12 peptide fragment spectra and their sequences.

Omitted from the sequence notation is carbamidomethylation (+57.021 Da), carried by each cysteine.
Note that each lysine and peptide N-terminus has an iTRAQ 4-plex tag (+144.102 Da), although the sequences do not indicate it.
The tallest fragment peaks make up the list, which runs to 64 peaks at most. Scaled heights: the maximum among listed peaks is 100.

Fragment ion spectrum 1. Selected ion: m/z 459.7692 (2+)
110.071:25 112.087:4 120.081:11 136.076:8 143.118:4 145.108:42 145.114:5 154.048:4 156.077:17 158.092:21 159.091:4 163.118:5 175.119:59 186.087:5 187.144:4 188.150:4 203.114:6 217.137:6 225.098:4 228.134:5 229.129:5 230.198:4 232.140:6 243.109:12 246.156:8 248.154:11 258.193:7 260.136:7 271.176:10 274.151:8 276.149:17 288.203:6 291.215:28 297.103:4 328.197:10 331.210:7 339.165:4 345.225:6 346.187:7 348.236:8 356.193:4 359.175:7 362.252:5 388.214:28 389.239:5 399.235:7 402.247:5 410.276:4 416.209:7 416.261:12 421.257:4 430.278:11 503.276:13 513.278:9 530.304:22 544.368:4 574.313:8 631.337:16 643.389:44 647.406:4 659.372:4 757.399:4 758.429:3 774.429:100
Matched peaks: 112.09 = immonium R-17 | 145.11 = intact tag | 158.09 = y1-17 | 175.12 = y1 | 243.11 = int. NAG | 248.15 = a1 | 271.18 = y2-17 | 276.15 = b1 | 288.20 = y2 | 328.20 = y3-17 | 345.23 = y3 | 356.19 = int. INAG | 389.24 = b2 | 399.24 = y4-17 | 416.26 = y4 | 503.28 = b3 | 513.28 = y5-17 | 530.30 = y5 | 574.31 = b4 | 631.34 = b5 | 643.39 = y6
Rank 1: MINAGLR
ID confidence: 0.99
Formula: C36[13C]3H71N12[15N]O10S
Precursor error: -0.0 ppm
Measured neutral mass: 917.524 Da

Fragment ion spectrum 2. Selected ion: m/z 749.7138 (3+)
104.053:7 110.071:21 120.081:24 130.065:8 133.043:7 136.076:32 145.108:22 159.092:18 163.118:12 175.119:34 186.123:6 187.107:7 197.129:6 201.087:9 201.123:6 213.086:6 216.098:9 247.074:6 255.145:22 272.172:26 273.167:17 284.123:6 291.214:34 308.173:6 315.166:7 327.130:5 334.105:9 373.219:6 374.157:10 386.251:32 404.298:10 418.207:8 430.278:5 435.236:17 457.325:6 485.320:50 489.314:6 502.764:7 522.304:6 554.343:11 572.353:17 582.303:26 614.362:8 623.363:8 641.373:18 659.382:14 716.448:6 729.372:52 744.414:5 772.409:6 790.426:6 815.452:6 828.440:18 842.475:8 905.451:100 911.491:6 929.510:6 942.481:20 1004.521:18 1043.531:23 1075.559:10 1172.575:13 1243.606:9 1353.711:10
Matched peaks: 104.05 = immonium M | 120.08 = immonium F | 136.08 = immonium Y | 145.11 = intact tag | 175.12 = y1 | 187.11 = int. VS | 201.09 = int. AE | 216.10 = int. TN | 247.07 = int. MD | 255.15 = y2-17 | 272.17 = y2 | 273.17 = b1 | 315.17 = int. TNV | 334.11 = int. SMD | 386.25 = b2 | 418.21 = y3-17 | 435.24 = y3 | 457.33 = a3 | 485.32 = b3 | 554.34 = b4-18 | 572.35 = b4 | 582.30 = y4 | 641.37 = b5-18 | 659.38 = b5 | 729.37 = y5 | 772.41 = b6-18 | 790.43 = b6 | 828.44 = y6 | 905.45 = b7 | 942.48 = y7 | 1004.52 = b8 | 1043.53 = y8 | 1075.56 = b9 | 1172.58 = y9 | 1243.61 = y10
Rank 1: QLVSSMDVAETNVFFYPR
ID confidence: 0.99
Formula: C99[13C]3H155N24[15N]O30S
Precursor error: +1.4 ppm
Protein: SEC24 homolog C, COPII coat complex component (Sec24c, G3X972)
Protein's organism: Mus musculus
Measured neutral mass: 2246.120 Da

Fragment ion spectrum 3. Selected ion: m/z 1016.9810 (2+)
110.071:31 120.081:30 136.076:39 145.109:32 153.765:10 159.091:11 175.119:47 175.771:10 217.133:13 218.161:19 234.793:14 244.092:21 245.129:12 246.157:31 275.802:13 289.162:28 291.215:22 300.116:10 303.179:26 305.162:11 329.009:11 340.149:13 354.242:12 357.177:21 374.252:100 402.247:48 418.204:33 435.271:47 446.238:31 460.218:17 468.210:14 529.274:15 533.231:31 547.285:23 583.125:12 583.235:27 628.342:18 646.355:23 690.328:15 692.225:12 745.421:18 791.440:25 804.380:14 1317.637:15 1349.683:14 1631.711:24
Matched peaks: 120.08 = immonium F | 145.11 = intact tag | 175.12 = y1 | 218.16 = a1 | 246.16 = b1 | 289.16 = y2 | 303.18 = b2 | 374.25 = a3 | 402.25 = b3 | 418.20 = y3 | 460.22 = int. PFSQ | 533.23 = y4 | 690.33 = int. PFSQMV | 1631.71 = y13
Rank 1: TGVPFSQMVFFDDENR
ID confidence: 0.90
Formula: C88[13C]3H133N22[15N]O28S
Precursor error: -0.4 ppm
Protein: Magnesium-dependent phosphatase 1 (Mdp1, Q9D967)
Protein's organism: Mus musculus
Measured neutral mass: 2031.947 Da

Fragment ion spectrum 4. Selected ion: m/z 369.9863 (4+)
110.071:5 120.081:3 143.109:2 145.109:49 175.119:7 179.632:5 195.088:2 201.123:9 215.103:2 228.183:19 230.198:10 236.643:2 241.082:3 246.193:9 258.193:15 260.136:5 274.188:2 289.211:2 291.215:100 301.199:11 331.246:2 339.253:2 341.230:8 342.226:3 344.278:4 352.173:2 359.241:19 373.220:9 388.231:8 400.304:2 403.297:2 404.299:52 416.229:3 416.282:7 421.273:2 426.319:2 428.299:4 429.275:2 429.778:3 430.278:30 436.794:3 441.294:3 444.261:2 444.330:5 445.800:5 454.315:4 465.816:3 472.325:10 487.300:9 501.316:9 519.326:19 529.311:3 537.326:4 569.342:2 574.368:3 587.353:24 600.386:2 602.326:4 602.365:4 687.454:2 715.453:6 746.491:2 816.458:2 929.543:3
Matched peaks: 145.11 = intact tag | 215.10 = int. VD | 230.20 = a1 | 258.19 = b1 | 274.19 = y1-17 | 291.22 = y1 | 331.25 = a2 | 341.23 = b2-18 | 359.24 = b2 | 388.23 = int. DK | 404.30 = y2 | 421.27 = b5-18(2+) | 430.28 = b5(2+) | 436.79 = y5-18(2+) | 444.33 = a3 | 445.80 = y5(2+) | 454.32 = b3-18 | 472.33 = b3 | 487.30 = int. DKV | 501.32 = y3-18 | 519.33 = y3 | 537.33 = b7(2+) | 569.34 = b4-18 | 587.35 = b4 | 600.39 = y4-18 | 602.33 = int. DKVD | 602.37 = int. TLDK
Rank 1: LTLDKVDLK
ID confidence: 0.90
Formula: C59[13C]9H121N14[15N]3O18
Precursor error: -8.6 ppm
Protein: Phosphoglycerate kinase 2 (Pgk2, P09041)
Protein's organism: Mus musculus
Measured neutral mass: 1475.916 Da

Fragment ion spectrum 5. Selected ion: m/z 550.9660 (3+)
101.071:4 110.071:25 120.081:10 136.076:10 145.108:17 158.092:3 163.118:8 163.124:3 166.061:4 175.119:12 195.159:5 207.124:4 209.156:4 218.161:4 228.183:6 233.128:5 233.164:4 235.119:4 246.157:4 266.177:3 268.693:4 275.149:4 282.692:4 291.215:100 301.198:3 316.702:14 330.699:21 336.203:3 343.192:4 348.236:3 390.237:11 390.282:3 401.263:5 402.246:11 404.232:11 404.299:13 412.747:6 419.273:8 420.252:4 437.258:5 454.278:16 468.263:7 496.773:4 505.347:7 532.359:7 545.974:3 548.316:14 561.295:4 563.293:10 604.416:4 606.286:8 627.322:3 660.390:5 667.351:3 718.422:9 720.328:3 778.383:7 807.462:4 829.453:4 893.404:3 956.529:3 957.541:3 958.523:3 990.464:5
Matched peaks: 120.08 = immonium F | 136.08 = immonium Y | 145.11 = intact tag | 158.09 = y1-17 | 175.12 = y1 | 209.16 = b1(2+) | 246.16 = y2 | 282.69 = b2(2+) | 437.26 = b5(2+) | 563.29 = y5 | 778.38 = y8 | 893.40 = y9 | 990.46 = y10
Rank 1: KFPPDGSAPYGAR
ID confidence: 0.90
Formula: C70[13C]6H115N19[15N]2O20
Precursor error: -0.5 ppm
Protein: Fructose-1,6-bisphosphatase 1 (Fbp1, Q9QXD6)
Protein's organism: Mus musculus
Measured neutral mass: 1649.876 Da

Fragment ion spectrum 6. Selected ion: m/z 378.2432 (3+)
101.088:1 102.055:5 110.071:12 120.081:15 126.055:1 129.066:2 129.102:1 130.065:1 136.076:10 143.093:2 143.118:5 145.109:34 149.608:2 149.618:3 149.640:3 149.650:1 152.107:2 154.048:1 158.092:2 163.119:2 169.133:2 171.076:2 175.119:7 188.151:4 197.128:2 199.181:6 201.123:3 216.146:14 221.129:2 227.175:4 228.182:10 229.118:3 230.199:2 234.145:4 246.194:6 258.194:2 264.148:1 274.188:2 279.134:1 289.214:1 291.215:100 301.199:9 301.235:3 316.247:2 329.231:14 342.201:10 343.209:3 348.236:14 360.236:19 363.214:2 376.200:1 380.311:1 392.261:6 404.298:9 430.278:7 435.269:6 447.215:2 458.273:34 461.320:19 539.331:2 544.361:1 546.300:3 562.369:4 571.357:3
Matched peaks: 102.06 = immonium E | 145.11 = intact tag | 188.15 = a1 | 216.15 = b1 | 274.19 = y1-17 | 291.22 = y1 | 301.24 = a2 | 329.23 = b2 | 404.30 = y2 | 430.28 = a3 | 458.27 = b3 | 461.32 = y3 | 544.36 = y4-18 | 562.37 = y4 | 571.36 = b4
Rank 1: ALELTGLK
ID confidence: 0.99
Formula: C46[13C]6H93N11[15N]2O14
Precursor error: -2.6 ppm
Protein: Nucleolin (Ncl, P09405)
Protein's organism: Mus musculus
Measured neutral mass: 1131.708 Da

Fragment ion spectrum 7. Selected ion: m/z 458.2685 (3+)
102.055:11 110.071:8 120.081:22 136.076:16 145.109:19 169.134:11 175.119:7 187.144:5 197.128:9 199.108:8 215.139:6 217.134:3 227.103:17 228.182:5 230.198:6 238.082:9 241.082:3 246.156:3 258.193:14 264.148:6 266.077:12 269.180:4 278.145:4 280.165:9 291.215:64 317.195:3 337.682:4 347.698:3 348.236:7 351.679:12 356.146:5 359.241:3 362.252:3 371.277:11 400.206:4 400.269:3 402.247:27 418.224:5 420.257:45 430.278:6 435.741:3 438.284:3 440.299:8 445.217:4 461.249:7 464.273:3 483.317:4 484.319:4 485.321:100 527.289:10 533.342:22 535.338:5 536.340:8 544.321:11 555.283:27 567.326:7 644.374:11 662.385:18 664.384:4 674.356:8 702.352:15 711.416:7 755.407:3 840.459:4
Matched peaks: 102.06 = immonium E | 145.11 = intact tag | 199.11 = int. PE-28 | 227.10 = int. PE | 230.20 = a1 | 258.19 = b1 | 291.22 = y1 | 356.15 = int. PEE | 371.28 = b2 | 402.25 = y2-18 | 420.26 = y2 | 435.74 = y6-18(2+) | 485.32 = b3 | 533.34 = y3 | 644.37 = y4-18 | 662.39 = y4 | 711.42 = b5 | 840.46 = b6
Rank 1: ILNPEEIEK
ID confidence: 0.99
Formula: C56[13C]6H105N13[15N]2O19
Precursor error: -1.2 ppm
Protein: Proteasome subunit alpha type-7 (Psma7, Q9Z2U0)
Protein's organism: Mus musculus
Measured neutral mass: 1371.784 Da

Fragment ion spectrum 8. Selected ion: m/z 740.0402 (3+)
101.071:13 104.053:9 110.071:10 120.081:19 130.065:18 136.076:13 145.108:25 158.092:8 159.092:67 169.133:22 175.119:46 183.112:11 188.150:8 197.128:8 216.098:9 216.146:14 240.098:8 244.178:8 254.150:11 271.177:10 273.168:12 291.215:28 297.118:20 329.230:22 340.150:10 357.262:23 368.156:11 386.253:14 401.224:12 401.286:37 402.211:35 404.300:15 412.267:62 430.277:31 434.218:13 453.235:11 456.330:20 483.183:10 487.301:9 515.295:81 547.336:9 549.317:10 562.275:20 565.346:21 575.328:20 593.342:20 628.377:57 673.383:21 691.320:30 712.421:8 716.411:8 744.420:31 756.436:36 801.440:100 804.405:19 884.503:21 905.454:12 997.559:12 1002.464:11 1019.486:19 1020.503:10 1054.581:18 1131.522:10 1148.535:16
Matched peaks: 101.07 = immonium Q | 104.05 = immonium M | 145.11 = intact tag | 158.09 = y1-17 | 159.09 = immonium W | 175.12 = y1 | 216.10 = int. NT | 273.17 = b1 | 402.21 = b2 | 434.22 = y3 | 453.24 = y7(2+) | 487.30 = a3 | 515.30 = b3 | 562.28 = y4 | 628.38 = b4 | 691.32 = y5 | 756.44 = b5 | 804.41 = y6 | 884.50 = b6 | 905.45 = y7 | 1002.46 = y8-17 | 1019.49 = y8 | 1131.52 = y9-17 | 1148.54 = y9
Rank 1: QELIQQWENTIEQMQR
ID confidence: 0.99
Formula: C92[13C]3H152N27[15N]O31S
Precursor error: +0.8 ppm
Protein: Coiled-coil domain-containing protein 39 (Ccdc39, Q9D5Y1)
Protein's organism: Mus musculus
Measured neutral mass: 2217.099 Da

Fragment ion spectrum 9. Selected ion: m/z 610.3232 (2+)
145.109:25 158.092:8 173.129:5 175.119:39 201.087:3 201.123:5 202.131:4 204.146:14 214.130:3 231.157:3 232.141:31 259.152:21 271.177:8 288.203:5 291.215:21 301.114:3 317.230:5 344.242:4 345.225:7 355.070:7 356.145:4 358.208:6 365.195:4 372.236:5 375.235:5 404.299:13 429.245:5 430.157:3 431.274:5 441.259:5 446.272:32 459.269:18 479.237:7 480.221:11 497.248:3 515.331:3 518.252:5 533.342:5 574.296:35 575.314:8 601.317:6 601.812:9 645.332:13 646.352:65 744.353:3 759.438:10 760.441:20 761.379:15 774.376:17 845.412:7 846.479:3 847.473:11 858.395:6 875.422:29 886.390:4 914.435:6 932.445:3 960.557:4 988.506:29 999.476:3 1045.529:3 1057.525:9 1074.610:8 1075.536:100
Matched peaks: 145.11 = intact tag | 158.09 = y1-17 | 173.13 = int. SL-28 | 175.12 = y1 | 201.09 = int. AE | 201.12 = int. SL | 204.15 = a1 | 232.14 = b1 | 271.18 = y2-17 | 288.20 = y2 | 301.11 = int. NDA | 317.23 = a2 | 345.23 = b2 | 358.21 = y3-17 | 375.24 = y3 | 429.25 = y4-17 | 430.16 = int. NDAE | 431.27 = a3 | 441.26 = b3-18 | 446.27 = y4 | 459.27 = b3 | 574.30 = b4 | 575.31 = y5 | 601.32 = p-18(2+) | 601.81 = p-17(2+) | 645.33 = b5 | 646.35 = y6 | 744.35 = y7-17 | 761.38 = y7 | 774.38 = b6 | 845.41 = b7 | 858.40 = y8-17 | 875.42 = y8 | 914.44 = b8-18 | 932.45 = b8 | 988.51 = y9 | 1045.53 = b9
Rank 1: SLNDAEASLR
ID confidence: 0.99
Formula: C47[13C]3H86N15[15N]O19
Precursor error: -0.6 ppm
Protein: Outer dynein arm-docking complex subunit 4 (Odad4, Q9D4B2)
Protein's organism: Mus musculus
Measured neutral mass: 1218.632 Da

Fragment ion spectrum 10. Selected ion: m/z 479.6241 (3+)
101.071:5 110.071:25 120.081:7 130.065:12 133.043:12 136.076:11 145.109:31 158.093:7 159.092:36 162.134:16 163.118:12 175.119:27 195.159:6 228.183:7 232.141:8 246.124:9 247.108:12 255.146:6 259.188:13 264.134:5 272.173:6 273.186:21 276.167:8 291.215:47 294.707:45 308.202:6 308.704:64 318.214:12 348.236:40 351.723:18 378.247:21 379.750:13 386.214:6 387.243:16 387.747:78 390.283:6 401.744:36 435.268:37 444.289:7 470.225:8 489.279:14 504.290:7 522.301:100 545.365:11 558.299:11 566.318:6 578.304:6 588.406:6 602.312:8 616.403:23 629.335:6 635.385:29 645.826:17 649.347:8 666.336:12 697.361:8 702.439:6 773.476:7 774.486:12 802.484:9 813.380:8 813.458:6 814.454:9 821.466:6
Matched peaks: 101.07 = immonium Q | 145.11 = intact tag | 159.09 = immonium W | 273.19 = b2(2+) | 291.22 = y1 | 308.70 = b3(2+) | 348.24 = y2 | 401.74 = b4(2+) | 435.27 = y3 | 504.29 = y4-18 | 522.30 = y4 | 545.37 = b2 | 588.41 = a3 | 616.40 = b3 | 635.39 = y5 | 774.49 = a4 | 802.48 = b4 | 821.47 = y6
Rank 1: KQAWISSGK
ID confidence: 0.99
Formula: C57[13C]9H109N16[15N]3O16
Precursor error: -0.6 ppm
Protein: Copper homeostasis protein cutC homolog (Cutc, Q9D8X1)
Protein's organism: Mus musculus
Measured neutral mass: 1435.850 Da

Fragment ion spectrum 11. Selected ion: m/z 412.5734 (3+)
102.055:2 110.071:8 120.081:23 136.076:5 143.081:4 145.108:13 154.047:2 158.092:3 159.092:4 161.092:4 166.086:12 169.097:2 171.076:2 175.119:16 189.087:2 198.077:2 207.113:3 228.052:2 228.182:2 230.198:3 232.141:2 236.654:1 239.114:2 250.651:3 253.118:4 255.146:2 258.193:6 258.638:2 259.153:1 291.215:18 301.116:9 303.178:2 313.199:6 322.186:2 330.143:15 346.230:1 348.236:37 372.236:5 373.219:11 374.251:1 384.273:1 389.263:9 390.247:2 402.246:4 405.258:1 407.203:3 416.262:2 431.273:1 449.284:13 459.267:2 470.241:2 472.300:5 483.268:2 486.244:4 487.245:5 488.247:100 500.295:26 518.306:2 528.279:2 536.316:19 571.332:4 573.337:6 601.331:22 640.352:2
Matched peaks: 145.11 = intact tag | 161.09 = int. ST-28 | 171.08 = int. ST-18 | 189.09 = int. ST | 230.20 = a1 | 258.19 = b1 | 291.22 = y1 | 348.24 = y2 | 373.22 = b2 | 431.27 = y3-18 | 449.28 = y3 | 470.24 = b3-18 | 488.25 = b3 | 518.31 = y4-18 | 536.32 = y4 | 573.34 = a4 | 601.33 = b4
Rank 1: LDDLVSTGK
ID confidence: 0.99
Formula: C48[13C]6H94N12[15N]2O18
Precursor error: -2.3 ppm
Protein: ATP-dependent RNA helicase DDX1 (Ddx1, Q91VR5)
Protein's organism: Mus musculus
Measured neutral mass: 1234.698 Da

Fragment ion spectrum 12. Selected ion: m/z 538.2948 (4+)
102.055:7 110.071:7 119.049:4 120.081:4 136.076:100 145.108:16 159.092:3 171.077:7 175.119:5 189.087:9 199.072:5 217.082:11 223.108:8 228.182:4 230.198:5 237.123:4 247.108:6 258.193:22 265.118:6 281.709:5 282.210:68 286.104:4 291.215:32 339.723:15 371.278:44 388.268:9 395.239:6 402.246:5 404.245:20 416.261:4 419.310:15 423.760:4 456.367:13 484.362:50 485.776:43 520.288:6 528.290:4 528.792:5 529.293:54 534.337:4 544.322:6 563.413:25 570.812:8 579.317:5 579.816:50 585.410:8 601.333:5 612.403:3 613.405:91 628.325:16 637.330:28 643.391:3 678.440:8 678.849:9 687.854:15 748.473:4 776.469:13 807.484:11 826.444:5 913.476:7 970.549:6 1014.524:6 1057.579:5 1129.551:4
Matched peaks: 102.06 = immonium E | 136.08 = immonium Y | 145.11 = intact tag | 171.08 = int. TS-18 | 189.09 = int. TS | 199.07 = int. TD-18 | 217.08 = int. TD | 230.20 = a1 | 237.12 = int. YT-28 | 247.11 = int. YT-18 | 258.19 = b1 | 265.12 = int. YT | 282.21 = y2(2+) | 291.22 = y1 | 339.72 = y3(2+) | 371.28 = b2 | 395.24 = y4-18(2+) | 404.25 = y4(2+) | 456.37 = a3 | 484.36 = b3 | 485.78 = y5(2+) | 520.29 = y6-18(2+) | 529.29 = y6(2+) | 563.41 = y2 | 570.81 = y7-18(2+) | 579.82 = y7(2+) | 585.41 = a4 | 613.41 = b4 | 628.33 = y8-18(2+) | 637.33 = y8(2+) | 678.44 = y3 | 678.85 = y9-18(2+) | 687.85 = y9(2+) | 748.47 = a5 | 776.47 = b5 | 807.48 = y4 | 970.55 = y5 | 1057.58 = y6
Rank 1: LLLEYTDTSYEDKK
ID confidence: 0.99
Formula: C89[13C]9H156N19[15N]3O31
Precursor error: -0.9 ppm
Measured neutral mass: 2149.150 Da

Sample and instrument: The biological material was derived from Mus musculus. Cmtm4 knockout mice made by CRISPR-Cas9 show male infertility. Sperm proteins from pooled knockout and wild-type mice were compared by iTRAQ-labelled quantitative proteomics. Sample conditions: material: sperm; itraq mix: Cmtm4 knockout and wild type. Digest: trypsin. Instrument | Q Exactive.